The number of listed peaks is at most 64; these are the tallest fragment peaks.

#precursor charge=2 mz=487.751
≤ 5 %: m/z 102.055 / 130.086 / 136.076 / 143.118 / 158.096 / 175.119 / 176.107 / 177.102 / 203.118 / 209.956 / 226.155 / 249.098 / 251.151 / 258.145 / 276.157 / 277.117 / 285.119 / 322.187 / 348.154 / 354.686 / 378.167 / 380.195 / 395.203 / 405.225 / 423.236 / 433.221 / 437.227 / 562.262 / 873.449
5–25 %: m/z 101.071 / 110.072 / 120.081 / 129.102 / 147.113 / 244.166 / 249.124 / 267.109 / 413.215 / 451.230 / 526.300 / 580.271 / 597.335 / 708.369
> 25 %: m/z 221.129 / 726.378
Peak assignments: y1 at 147.113, y2 at 276.157, y3 at 413.215, y4 at 526.300, y5 at 597.335, y6 at 726.378, y7 at 873.449, y7++ at 437.227, b2 at 249.124, b3 at 378.167, y1-H2O at 129.102, y1-NH3 at 130.086, y2-H2O at 258.145, y3-H2O at 395.203, y6-H2O at 708.369, y6-H2O++ at 354.686, a2 at 221.129, internal HE-H2O at 249.098, internal LH at 251.151, internal HE at 267.109, internal FE at 277.117, internal ALH at 322.187, internal FEA at 348.154, internal LHE at 380.195, internal EALH at 451.230, E immonium at 102.055, H immonium at 110.072, F immonium at 120.081
Best match: TFEALHEK, confident, 99%
Formula: C44H67N11O14 | Calculated mass: 973.4869 Da | Matched intensity: 80% | Bonds covered: 7 of 7 | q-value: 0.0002 | Protein match: Uridine kinase (CD630_05570, Q189A1) | Precursor neutral mass: 973.487 Da | Order not shown by the fragments: none

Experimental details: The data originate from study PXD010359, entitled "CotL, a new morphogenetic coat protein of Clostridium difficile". Origin (species): Clostridioides difficile 630. Recorded for this sample: strain: 630; material: spores; extract: total spore proteins, urea 8 M. Digestion protease: trypsin. Spectra were acquired by HCD fragmentation; the instrument was Q Exactive HF.